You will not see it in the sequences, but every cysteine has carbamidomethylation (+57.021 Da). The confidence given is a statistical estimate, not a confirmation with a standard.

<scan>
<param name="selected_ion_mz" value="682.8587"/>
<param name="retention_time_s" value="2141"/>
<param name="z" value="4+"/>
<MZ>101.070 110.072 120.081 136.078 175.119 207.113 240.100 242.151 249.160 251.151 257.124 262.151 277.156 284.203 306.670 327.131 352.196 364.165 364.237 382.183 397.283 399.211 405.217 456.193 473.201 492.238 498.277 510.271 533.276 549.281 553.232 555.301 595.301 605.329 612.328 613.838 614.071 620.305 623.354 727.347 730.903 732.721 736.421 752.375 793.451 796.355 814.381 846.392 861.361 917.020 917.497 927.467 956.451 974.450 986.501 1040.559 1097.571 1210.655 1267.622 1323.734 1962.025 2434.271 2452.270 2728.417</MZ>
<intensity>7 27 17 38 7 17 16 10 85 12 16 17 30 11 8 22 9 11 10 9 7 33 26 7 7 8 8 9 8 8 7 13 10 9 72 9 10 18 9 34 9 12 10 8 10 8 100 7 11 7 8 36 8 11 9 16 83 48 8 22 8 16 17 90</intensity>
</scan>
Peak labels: y1 175.119; y2 262.151; y3 399.211; y4 498.277; y5 555.301; y6 612.328; y6++ 306.670; y7 727.347; y8 814.381; y9 927.467; y10 1040.559; y11 1097.571; y11++ 549.281; y12 1210.655; y13 1323.734; y14++ 730.903; y18++ 917.020; y19 1962.025; y21+++ 732.721; y23 2452.270; b2 277.156; b3 405.217; b4 533.276; b5 620.305; y3-NH3 382.183; y6-NH3 595.301; y8-H2O 796.355; y23-H2O 2434.271; a2 249.160; precursor 2728.417; internal IQ 242.151; internal LH 251.151; internal QQ 257.124; internal TLH 352.196; internal LHL 364.237; internal LIGL 397.283; immonium Q 101.070; immonium H 110.072; immonium F 120.081; immonium Y 136.078
First choice: YIQQSFETGTLHLIGLLSDGGVHSR - very high
Mods: none | Molecular formula: C121H190N34O38 | Monoisotopic mass: 2727.3980 Da | Explained intensity: 81% | Precursor neutral mass: 2727.406 Da | Residues the ladder does not order: Y1-I2, T8-L11

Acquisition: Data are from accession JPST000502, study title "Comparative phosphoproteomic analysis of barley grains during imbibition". Sample conditions: organism: Hordeum vulgare; strain: Golden Promise; material: embryo; extract: phosphopeptide enrichment (HAMMOC, titania). Digestion was done with trypsin. These spectra were measured on TripleTOF 5600.